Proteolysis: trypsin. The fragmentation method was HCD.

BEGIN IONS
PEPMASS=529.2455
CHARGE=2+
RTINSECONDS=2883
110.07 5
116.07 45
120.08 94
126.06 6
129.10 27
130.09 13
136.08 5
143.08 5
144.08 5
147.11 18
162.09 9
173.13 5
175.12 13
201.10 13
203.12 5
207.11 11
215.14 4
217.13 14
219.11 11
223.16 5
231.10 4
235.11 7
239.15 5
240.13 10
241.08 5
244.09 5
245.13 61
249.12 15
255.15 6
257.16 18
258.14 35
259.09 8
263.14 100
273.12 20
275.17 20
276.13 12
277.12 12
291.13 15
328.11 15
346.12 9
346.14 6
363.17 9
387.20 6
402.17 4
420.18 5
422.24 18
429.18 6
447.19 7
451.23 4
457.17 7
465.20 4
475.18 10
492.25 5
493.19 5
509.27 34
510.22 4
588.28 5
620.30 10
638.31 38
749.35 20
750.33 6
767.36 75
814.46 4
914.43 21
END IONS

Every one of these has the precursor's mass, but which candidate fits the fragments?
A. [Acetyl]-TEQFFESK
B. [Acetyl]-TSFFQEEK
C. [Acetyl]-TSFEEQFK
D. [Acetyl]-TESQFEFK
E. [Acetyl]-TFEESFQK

The answer is [Acetyl]-TFEESFQK, option E. b and y ion matches: 2 for A, 3 for B, 4 for C, 2 for D and 9 for E.

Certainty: high
Fragment ions: 116.07 [a1]; 120.08 [Imm-F]; 129.10 [y1-H2O]; 130.09 [y1-NH3]; 147.11 [y1]; 207.11 [int. SF-CO]; 231.10 [int. EE-CO]; 235.11 [int. SF]; 241.08 [int. EE-H2O]; 249.12 [int. FE-CO]; 257.16 [y2-H2O]; 258.14 [y2-NH3]; 259.09 [int. EE]; 263.14 [a2]; 273.12 [b2-H2O]; 275.17 [y2]; 276.13 [int. FQ]; 277.12 [int. FE]; 291.13 [b2]; 328.11 [int. EES-H2O]; 346.12 [int. EES]; 363.17 [int. SFQ]; 402.17 [b3-H2O]; 420.18 [b3]; 422.24 [y3]; 492.25 [y4-NH3]; 493.19 [int. FEES]; 509.27 [y4]; 620.30 [y5-H2O]; 638.31 [y5]; 749.35 [y6-H2O]; 750.33 [y6-NH3]; 767.36 [y6]; 914.43 [y7]